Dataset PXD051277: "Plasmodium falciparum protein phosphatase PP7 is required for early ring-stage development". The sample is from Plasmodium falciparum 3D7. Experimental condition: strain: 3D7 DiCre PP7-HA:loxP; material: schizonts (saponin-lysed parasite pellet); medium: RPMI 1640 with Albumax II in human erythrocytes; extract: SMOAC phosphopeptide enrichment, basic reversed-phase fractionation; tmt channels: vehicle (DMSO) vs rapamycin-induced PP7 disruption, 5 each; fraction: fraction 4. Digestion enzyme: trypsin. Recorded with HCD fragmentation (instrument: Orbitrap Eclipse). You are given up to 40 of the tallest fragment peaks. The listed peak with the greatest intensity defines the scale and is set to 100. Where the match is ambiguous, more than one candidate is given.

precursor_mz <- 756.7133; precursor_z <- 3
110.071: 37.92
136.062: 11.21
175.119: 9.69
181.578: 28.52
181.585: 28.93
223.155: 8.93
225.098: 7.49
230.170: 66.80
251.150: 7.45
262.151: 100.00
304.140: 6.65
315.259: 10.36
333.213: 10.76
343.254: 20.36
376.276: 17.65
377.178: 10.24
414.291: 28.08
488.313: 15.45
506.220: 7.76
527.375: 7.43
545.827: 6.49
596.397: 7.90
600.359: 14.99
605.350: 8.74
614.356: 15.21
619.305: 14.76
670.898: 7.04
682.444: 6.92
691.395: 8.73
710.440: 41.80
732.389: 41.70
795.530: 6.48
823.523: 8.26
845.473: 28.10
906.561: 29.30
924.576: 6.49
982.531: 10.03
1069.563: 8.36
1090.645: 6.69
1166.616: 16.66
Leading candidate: (+229.16)-IAIS(+79.97)NIT(+79.97)PSHILLEDSR
ID confidence: confident, 98%
Mods: a TMT 6/10/11-plex tag on the N-terminus, phosphorylation on S4 and phosphorylation on T7 | Molecular formula: C90[13C]4H161N24[15N]O35P2 | Monoisotopic mass: 2267.1167 Da | Bonds covered: 13 of 16 | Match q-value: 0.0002 | Protein: Protein phosphatase PPM12, putative (PF3D7_0704800, Q8IC22) | Position in protein: 491-507 | Observed mass: 2267.118 Da | Residues the ladder does not order: S4-T7
Assignments: H immonium = 110.071 | y1 = 175.119 | internal HI-CO = 223.155 | internal SH = 225.098 | intact tag = 230.170 | internal HI = 251.150 | y2 = 262.151 | a1 = 315.259 | b1 = 343.254 | y3 = 377.178 | b2 = 414.291 | y4 = 506.220 | b3 = 527.375 | b4-H3PO4 = 596.397 | y5 = 619.305 | b5-H3PO4 = 710.440 | y6 = 732.389 | b6-H3PO4 = 823.523 | y7 = 845.473 | y8 = 982.531 | y9 = 1069.563 | y10 = 1166.616